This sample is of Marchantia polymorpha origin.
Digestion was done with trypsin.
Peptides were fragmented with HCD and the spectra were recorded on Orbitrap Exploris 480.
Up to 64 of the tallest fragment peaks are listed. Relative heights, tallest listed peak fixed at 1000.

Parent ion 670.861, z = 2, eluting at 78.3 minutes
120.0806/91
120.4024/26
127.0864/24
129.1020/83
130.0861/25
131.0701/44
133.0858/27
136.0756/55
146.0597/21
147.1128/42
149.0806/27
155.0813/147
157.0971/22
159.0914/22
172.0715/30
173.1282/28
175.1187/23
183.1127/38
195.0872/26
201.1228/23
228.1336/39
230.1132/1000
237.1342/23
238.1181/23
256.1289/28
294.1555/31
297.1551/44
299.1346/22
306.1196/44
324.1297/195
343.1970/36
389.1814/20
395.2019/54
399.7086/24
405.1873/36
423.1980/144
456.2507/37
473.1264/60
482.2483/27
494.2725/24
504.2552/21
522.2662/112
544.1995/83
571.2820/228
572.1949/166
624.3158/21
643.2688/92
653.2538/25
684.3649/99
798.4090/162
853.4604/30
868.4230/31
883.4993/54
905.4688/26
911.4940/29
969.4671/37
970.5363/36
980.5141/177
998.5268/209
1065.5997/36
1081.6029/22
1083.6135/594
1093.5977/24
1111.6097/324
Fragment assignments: 230.1132: y3 | 343.1970: y4 | 456.2507: b4 | 571.2820: b5 | 684.3649: b6 | 798.4090: b7 | 399.7086: b7++ | 911.4940: b8 | 998.5268: b9 | 1111.6097: b10 | 980.5141: b9-H2O | 1093.5977: b10-H2O | 883.4993: a8 | 970.5363: a9 | 1083.6135: a10 | 127.0864: internal PG-CO | 155.0813: internal PG | 173.1282: internal IS-CO | 183.1127: internal IS-H2O | 201.1228: internal IS | 228.1336: internal IN
Putative peptide: RTPTDINISLPGG (prob. 0.99)
Calculated mass: 1339.7096 Da | Explained intensity: 62% | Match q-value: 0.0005 | Organism: Marchantia polymorpha | Order not shown by the fragments: R1-T4, P11-G13